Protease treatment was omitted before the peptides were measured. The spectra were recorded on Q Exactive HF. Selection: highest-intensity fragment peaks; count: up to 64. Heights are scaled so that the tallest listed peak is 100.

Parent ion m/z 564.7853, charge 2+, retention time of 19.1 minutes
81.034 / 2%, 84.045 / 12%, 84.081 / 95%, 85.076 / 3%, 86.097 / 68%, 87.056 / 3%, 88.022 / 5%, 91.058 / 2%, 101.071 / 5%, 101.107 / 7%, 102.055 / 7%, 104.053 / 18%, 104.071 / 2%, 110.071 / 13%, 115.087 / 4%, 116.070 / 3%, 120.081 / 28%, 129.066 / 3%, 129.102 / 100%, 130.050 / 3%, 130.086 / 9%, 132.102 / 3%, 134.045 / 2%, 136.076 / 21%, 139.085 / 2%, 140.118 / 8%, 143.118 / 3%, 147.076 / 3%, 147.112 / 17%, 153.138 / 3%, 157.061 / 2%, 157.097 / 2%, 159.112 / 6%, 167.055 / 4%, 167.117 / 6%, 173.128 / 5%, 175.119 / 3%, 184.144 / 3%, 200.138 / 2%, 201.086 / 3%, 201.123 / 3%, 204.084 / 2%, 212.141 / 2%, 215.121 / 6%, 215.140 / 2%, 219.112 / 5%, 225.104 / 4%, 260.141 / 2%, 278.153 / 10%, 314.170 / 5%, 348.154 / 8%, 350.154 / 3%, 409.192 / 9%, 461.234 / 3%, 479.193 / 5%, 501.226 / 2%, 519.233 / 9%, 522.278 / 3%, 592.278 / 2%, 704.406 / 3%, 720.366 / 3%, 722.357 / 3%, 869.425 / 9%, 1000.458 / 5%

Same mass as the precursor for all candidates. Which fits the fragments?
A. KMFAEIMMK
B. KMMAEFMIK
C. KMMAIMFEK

A; KMFAEIMMK.

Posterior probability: 0.99
Peak identities:
m/z 147.11: y1+
m/z 278.15: y2+
m/z 409.19: y3+
m/z 522.28: y4+
m/z 722.36: y6+
m/z 869.43: y7+
m/z 1000.46: y8+
m/z 260.14: b2+
m/z 720.37: b6+
m/z 129.10: y1-H2O+
m/z 130.09: y1-NH3+
m/z 101.11: a1+
m/z 314.17: int(AEI)
m/z 348.15: int(FAE)
m/z 350.15: int(MFA)
m/z 479.19: int(MFAE)
m/z 84.05: imm(E-H2O)
m/z 84.08: imm(K-NH3)
m/z 86.10: imm(L/I)
m/z 102.06: imm(E)
m/z 104.05: imm(M)
m/z 120.08: imm(F)